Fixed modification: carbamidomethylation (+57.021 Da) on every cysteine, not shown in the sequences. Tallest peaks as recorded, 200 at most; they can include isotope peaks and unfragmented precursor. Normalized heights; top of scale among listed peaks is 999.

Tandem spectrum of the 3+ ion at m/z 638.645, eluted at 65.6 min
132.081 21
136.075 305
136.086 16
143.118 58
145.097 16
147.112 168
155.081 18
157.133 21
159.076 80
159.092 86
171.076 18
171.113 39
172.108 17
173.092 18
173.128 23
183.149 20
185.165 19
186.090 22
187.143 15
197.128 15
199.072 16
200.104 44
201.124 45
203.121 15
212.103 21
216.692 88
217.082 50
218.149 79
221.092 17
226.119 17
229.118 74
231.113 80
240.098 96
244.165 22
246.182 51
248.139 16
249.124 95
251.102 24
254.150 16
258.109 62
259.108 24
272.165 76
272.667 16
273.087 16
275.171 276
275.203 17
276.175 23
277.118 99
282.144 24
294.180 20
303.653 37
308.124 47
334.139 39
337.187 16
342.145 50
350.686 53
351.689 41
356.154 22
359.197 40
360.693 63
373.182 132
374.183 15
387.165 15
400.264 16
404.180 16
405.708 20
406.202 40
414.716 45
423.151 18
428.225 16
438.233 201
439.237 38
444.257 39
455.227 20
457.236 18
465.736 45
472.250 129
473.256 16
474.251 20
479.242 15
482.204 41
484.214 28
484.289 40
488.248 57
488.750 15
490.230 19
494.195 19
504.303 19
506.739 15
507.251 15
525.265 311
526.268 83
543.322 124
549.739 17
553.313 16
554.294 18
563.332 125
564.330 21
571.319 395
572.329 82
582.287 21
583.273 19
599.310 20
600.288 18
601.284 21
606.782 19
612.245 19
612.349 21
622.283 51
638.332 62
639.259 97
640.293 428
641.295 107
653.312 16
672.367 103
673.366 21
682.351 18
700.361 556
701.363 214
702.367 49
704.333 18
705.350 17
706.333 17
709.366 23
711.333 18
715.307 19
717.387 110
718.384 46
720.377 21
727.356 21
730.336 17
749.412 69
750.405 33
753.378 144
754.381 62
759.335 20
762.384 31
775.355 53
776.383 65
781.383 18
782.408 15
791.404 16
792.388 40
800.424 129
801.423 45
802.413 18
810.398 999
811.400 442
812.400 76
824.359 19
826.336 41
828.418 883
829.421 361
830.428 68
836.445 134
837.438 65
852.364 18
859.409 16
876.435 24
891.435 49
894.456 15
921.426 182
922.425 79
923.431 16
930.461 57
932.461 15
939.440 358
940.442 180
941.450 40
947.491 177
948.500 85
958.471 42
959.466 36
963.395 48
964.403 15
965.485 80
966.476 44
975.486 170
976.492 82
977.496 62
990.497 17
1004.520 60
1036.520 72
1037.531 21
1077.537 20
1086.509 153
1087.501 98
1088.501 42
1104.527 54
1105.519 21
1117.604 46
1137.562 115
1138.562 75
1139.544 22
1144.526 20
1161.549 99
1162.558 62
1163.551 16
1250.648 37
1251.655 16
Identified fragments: 136.075 immonium Y; 143.118 GL-CO internal; 147.112 y1; 171.113 GL internal; 199.072 b2-H2O; 201.124 y2-NH3; 217.082 b2; 218.149 y2; 221.092 YG internal; 229.118 VE internal; 240.098 EQ-H2O internal; 249.124 FE-CO internal; 251.102 SY internal; 258.109 EQ internal; 259.108 FE-H2O internal; 275.171 y3; 276.175 y3+i; 277.118 FE internal; 308.124 SYG internal; 334.139 FEG internal; 350.686 b6^2; 356.154 b3-NH3; 373.182 b3; 374.183 b3+i; 406.202 b7-NH3^2; 414.716 b7^2; 423.151 DSYG internal; 438.233 y4; 439.237 y4+i; 444.257 a4; 455.227 b4-NH3; 472.250 b4; 473.256 b4+i; 479.242 b8-H2O^2; 484.289 RVVE internal; 488.248 b8^2; 488.750 b8^2+i; 507.251 y5-H2O; 525.265 y5; 526.268 y5+i; 543.322 a5; 553.313 b5-H2O; 554.294 b5-NH3; 571.319 b5; 622.283 y6-H2O; 640.293 y6; 641.295 y6+i; 672.367 a6; 673.366 a6+i; 682.351 b6-H2O; 700.361 b6; 701.363 b6+i; 702.367 b6+2i; 730.336 b13-NH3^2; 753.378 y7; 754.381 y7+i; 792.388 y8-H2O; 800.424 a7; 801.423 a7+i; 810.398 y8; 811.400 y8+i; 812.400 y8+2i; 828.418 b7; 829.421 b7+i; 830.428 b7+2i; 921.426 y9-H2O; 922.425 y9-H2O+i; 923.431 y9-H2O+2i; 939.440 y9; 940.442 y9+i; 941.450 y9+2i; 947.491 a8; 948.500 a8+i; 975.486 b8; 976.492 b8+i; 977.496 b8+2i; 1086.509 y10; 1104.527 b9; 1144.526 b10-NH3; 1161.549 b10; 1162.558 b10+i
Assignment: TDRVVEQFEGLDSYGAK
Reliability: almost certain
PTMs: none
Formula: C83H128N22O30
Calculated mass: 1912.9167 Da
Matched intensity: 71%
Backbone bonds with an ion: 15 of 16
Measured neutral mass: 1912.913 Da
Order taken from the database: T1-D2

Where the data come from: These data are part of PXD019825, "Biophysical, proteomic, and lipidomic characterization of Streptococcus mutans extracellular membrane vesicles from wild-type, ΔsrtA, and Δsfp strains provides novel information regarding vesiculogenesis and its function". Species: Streptococcus mutans serotype C. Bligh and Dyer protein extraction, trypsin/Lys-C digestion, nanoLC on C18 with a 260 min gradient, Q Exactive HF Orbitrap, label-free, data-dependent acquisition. Sample conditions: material: cytoplasmic membrane; medium: Terleckyj defined medium; genotype: wild type. The protease used was trypsin. Instrument for these spectra: Q Exactive HF.